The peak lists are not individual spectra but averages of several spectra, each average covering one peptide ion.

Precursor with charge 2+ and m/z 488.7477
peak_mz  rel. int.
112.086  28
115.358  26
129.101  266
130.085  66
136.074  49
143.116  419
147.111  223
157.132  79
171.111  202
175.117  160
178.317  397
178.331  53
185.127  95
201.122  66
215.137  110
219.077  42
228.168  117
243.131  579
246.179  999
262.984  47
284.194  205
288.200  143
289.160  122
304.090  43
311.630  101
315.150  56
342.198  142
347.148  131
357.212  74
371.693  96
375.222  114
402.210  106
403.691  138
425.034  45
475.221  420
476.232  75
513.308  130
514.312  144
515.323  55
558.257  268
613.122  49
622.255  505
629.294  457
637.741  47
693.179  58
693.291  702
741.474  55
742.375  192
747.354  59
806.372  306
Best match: GLLAM[+15.9949]GENR
ID confidence: 99%
Also possible: none
Modifications: oxidation on M5; Calculated monoisotopic mass: 975.4808 Da; Share of listed intensity explained: 51%; Protein match: Coupling protein TraD (traD, P09130); Position in protein: 408-416
Labelled peaks: 175.117 [y1] | 289.160 [y2] | 475.221 [y4] | 622.255 [y5] | 311.630 [y5^2] | 693.291 [y6] | 347.148 [y6^2] | 806.372 [y7] | 403.691 [y7^2] | 171.111 [b2] | 284.194 [b3] | 558.257 [y5-CH4SO] | 629.294 [y6-CH4SO] | 315.150 [y6-CH4SO^2] | 742.375 [y7-CH4SO] | 371.693 [y7-CH4SO^2] | 143.116 [a2] | 112.086 [Imm-R-NH3] | 476.232 [y4 isotope]

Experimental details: Sample source (organism): Escherichia coli. The fragmentation method was HCD.